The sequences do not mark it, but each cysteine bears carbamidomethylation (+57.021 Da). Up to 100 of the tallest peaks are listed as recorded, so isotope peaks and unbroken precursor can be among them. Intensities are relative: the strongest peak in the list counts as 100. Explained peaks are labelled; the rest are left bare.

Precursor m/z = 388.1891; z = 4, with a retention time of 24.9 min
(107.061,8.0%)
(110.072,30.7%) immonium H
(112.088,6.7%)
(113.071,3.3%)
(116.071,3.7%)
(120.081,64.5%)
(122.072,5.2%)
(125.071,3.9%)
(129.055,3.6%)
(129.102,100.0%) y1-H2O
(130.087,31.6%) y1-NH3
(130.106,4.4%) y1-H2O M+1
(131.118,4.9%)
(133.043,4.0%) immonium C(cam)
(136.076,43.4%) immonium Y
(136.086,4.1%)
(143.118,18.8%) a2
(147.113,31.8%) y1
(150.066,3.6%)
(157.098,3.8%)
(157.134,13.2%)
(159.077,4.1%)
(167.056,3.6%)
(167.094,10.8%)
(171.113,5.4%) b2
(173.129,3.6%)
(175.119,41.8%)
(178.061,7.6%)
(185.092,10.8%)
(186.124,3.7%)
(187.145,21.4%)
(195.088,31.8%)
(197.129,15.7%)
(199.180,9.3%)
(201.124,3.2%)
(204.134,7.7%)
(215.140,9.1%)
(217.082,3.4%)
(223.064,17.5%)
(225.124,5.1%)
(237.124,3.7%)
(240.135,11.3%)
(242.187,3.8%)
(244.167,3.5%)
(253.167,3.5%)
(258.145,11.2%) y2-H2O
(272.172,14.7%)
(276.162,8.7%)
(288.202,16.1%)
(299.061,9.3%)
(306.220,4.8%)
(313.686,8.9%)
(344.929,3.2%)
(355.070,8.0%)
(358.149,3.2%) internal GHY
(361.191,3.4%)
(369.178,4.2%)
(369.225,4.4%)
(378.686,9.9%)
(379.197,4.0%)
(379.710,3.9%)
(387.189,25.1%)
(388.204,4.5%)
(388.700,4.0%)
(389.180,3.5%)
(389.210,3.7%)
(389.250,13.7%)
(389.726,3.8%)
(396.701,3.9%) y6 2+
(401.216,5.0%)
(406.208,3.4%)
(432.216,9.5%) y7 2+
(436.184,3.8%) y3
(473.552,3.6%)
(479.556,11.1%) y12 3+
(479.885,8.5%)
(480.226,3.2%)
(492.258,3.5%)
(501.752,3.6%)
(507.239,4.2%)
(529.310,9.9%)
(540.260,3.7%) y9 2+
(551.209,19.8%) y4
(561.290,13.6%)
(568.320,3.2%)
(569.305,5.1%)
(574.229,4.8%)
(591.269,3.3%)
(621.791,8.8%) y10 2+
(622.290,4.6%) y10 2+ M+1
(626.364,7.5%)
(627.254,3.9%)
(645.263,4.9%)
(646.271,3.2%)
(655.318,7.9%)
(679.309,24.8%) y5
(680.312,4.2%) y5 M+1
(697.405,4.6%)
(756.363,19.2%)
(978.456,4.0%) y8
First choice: LGHYTDAIKDCEK, 0.99
Mods: only the fixed ones | Calculated monoisotopic mass: 1548.7242 Da | Explained intensity: 37% | Cleavages seen: 11 of 12 | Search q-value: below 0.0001 | Protein match: Small glutamine-rich tetratricopeptide repeat-containing protein beta (SGTB, Q96EQ0) | Taxon: Homo sapiens | Neutral mass: 1548.727 Da

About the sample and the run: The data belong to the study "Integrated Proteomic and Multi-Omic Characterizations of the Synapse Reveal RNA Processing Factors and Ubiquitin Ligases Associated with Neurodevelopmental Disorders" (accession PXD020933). Species in the dataset: Homo sapiens and Mus musculus. The sample: strain: hiPSC-derived induced neurons; material: induced neurons; time: 3 weeks; extract: postsynaptic density fraction. The enzyme used for digestion was trypsin. These are HCD spectra acquired on Q Exactive.